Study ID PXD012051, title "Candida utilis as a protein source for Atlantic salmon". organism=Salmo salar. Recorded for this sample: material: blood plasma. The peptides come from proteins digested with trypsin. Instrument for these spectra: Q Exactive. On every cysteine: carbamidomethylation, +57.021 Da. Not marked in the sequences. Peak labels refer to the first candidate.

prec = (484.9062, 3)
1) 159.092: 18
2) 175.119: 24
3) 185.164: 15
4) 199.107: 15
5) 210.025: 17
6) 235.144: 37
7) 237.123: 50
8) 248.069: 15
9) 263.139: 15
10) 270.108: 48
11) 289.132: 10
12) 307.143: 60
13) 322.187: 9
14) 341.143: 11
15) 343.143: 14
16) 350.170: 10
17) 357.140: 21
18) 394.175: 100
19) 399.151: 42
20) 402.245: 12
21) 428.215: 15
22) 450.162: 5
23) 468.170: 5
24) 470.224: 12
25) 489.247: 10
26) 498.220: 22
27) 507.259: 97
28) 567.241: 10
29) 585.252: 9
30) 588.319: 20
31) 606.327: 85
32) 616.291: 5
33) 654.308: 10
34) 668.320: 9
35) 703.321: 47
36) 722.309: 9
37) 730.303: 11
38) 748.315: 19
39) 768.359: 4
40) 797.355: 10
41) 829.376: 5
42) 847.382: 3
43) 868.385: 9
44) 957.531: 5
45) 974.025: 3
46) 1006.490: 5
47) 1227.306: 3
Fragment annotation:
307.143 → y2 +CK
394.175 → y3 +S
507.259 → y4 +L
606.327 → y5 +V
1006.490 → y9
263.139 → b2 +VY
350.170 → b3 +S
748.315 → b7
847.382 → b8 +V
289.132 → y2-H2O
489.247 → y4-H2O
588.319 → y5-H2O
668.320 → y12-H2O 2+
730.303 → b7-H2O
829.376 → b8-H2O
235.144 → a2
248.069 → internal SC
270.108 → internal PGD
357.140 → internal SPGD
399.151 → internal PGDE
498.220 → internal PGDEV
Hits: {"VYSPGDEVVLSCK": "confident"}
Modifications: only the fixed ones | Mass error: +0.1 ppm | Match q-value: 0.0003 | Taxon: Salmo salar | Observed mass: 1451.697 Da | Residues the ladder does not order: V1-Y2, G5-E7, C12-K13